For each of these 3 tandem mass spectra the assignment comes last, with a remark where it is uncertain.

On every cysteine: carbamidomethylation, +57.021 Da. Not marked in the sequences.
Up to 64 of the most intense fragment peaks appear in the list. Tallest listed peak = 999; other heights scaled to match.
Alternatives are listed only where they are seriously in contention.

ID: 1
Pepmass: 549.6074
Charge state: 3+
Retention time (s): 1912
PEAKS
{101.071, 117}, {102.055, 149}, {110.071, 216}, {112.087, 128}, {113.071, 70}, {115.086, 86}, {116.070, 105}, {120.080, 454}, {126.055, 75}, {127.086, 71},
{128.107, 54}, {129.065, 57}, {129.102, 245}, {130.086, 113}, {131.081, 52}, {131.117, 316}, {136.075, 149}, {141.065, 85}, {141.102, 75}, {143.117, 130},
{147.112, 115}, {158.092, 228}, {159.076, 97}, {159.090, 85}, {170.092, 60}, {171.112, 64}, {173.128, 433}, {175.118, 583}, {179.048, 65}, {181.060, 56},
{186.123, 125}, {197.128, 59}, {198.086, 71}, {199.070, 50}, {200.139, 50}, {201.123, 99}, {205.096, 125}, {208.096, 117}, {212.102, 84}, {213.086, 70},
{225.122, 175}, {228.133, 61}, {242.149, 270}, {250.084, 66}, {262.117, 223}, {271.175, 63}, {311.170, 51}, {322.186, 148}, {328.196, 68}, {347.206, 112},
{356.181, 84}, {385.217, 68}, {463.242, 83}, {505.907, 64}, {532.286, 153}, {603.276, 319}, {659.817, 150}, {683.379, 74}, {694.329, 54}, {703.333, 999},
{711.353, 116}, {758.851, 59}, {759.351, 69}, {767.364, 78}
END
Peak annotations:
175.12  y1 +R
603.28  y10(2+)
659.82  y11(2+) +I
703.33  y12(2+) +S
767.36  y13(2+) +Q
242.15  b2 +LQ
158.09  y1-NH3
694.33  y12-H2O(2+)
758.85  y13-NH3(2+)
225.12  b2-NH3
311.17  b3-H2O
101.07  imm. Q
102.06  imm. E
112.09  imm. R-NH3
759.35  y13-NH3(2+) M+1
Top candidate: LQSIGTENTEENRR
Conf.: 80%
Close rivals: none

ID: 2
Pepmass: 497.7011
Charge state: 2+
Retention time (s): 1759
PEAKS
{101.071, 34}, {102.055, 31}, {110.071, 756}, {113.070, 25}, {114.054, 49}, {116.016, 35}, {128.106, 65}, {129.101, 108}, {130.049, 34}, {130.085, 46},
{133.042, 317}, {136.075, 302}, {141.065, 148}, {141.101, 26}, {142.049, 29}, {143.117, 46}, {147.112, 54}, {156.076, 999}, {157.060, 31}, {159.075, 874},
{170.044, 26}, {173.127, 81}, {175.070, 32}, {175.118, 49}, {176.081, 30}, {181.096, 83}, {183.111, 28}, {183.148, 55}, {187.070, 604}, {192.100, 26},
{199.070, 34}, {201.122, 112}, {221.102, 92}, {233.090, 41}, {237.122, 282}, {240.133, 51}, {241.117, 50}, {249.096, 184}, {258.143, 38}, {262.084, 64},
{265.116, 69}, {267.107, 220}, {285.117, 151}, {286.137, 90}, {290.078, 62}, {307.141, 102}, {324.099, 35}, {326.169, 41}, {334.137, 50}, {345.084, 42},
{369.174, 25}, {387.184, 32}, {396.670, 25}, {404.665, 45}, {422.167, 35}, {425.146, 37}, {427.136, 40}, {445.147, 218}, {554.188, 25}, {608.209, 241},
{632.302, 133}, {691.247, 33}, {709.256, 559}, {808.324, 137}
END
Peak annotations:
147.11  y1 +K
307.14  y2 +C
422.17  y3 +D
632.30  y5 +PL
396.67  y6(2+) +C
129.10  y1-H2O
130.09  y1-NH3
345.08  b3-H2O
175.07  a2
133.04  imm. C(cam)
Top candidate: DSCPLDCK
Conf.: 85%
Close rivals: none

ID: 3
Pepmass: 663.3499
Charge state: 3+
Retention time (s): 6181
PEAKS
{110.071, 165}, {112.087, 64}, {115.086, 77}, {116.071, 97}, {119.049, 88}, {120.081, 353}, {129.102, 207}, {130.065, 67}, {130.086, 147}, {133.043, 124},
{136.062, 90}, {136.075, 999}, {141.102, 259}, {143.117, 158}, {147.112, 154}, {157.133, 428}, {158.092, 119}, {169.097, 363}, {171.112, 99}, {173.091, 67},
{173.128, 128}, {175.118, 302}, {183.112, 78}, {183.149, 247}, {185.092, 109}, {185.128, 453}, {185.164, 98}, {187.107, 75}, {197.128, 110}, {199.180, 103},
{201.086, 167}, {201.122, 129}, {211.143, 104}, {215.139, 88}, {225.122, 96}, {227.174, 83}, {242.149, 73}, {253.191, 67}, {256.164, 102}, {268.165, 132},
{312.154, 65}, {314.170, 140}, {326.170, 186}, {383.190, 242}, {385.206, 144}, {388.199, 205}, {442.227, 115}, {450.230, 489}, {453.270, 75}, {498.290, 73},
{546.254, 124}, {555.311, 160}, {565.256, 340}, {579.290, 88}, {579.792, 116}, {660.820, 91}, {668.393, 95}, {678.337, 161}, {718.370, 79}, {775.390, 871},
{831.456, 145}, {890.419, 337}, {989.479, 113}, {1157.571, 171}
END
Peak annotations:
175.12  y1 +R
450.23  y4 +STS
565.26  y5 +D
678.34  y6 +L
775.39  y7 +P
388.20  y7(2+)
890.42  y8 +D
989.48  y9 +V
1157.57  y11 +PA
579.29  y11(2+)
660.82  y12(2+) +Y
185.13  b2 +AI
256.16  b3 +A
385.21  b4 +E
498.29  b5 +L
555.31  b6 +G
668.39  b7 +I
831.46  b8 +Y
158.09  y1-NH3
157.13  a2
141.10  PA-CO internal
143.12  LG-CO internal
169.10  PA internal
171.11  LG internal
173.09  AE-CO internal
183.15  PL-CO internal
201.09  AE internal
211.14  PL internal
268.17  PAV internal
312.15  VDP internal
314.17  IAE internal
326.17  DPL internal
383.19  PAVD internal
112.09  imm. R-NH3
136.08  imm. Y
579.79  y11(2+) M+1
Top candidate: AIAELGIYPAVDPLDSTSR
Conf.: 99%
Close rivals: none

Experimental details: Proteins were proteolysed with trypsin. Spectra from Q Exactive, fragmentation method HCD.